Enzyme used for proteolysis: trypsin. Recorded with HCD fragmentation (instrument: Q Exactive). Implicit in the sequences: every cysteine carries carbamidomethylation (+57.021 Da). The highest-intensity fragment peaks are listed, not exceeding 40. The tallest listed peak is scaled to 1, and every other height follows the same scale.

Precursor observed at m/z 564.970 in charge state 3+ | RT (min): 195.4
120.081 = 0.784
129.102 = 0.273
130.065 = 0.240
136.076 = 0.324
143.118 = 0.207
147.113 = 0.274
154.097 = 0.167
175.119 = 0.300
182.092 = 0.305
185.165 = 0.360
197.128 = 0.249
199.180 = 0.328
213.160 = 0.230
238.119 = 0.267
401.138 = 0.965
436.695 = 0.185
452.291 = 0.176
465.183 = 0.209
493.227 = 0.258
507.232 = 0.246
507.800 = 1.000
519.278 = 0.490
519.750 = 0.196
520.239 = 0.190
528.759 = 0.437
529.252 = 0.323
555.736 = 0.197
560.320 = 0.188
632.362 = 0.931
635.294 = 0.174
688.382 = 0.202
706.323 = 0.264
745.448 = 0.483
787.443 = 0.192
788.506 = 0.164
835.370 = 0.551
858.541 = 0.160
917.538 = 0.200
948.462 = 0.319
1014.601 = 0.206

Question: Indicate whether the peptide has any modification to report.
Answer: Yes. Present: oxidation on M1 and oxidation on M2.

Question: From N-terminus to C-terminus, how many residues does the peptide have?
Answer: Length: 16 residues.

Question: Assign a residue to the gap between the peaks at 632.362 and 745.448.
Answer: The match is leucine or isoleucine (L/I): gap 113.086, residue mass 113.084.

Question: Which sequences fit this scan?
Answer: M(+15.99)M(+15.99)AVLGAELILTEAAK
Conf.: 99%

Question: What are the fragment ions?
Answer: 632.362 y6; 835.370 b8; 519.278 y5; 745.448 y7; 948.462 b9; 147.113 y1; 129.102 y1-H2O; 706.323 b7; 465.183 b4; 635.294 b6; 858.541 y8